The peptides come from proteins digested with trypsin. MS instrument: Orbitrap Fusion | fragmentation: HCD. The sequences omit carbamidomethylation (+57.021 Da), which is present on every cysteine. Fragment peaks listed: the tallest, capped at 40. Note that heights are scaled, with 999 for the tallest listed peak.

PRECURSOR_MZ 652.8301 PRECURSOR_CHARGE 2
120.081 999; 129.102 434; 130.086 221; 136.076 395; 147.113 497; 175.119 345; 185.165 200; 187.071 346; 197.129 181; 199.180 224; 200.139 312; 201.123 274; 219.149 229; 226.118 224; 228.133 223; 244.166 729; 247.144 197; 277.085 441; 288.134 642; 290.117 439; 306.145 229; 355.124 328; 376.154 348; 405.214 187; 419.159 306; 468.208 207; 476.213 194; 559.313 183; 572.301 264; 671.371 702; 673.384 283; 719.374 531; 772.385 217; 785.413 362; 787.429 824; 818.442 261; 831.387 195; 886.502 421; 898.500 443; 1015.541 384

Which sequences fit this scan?
[+43.0058]-VM[+15.9949]EVNGEQLVK 85%

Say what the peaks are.
787.429 [y7], 147.113 [y1], 290.117 [b2], 129.102 [y1-H2O], 886.502 [y8], 1015.541 [y9], 376.154 [internal M[+15.9949]EV], 419.159 [b3], 673.384 [y6], 226.118 [b2-CH4SO], 130.086 [y1-NH3]

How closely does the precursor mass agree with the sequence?
Calculated m/z: 652.8294; error: +1.1 ppm.

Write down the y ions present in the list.
y1, y6, y7, y8 and y9.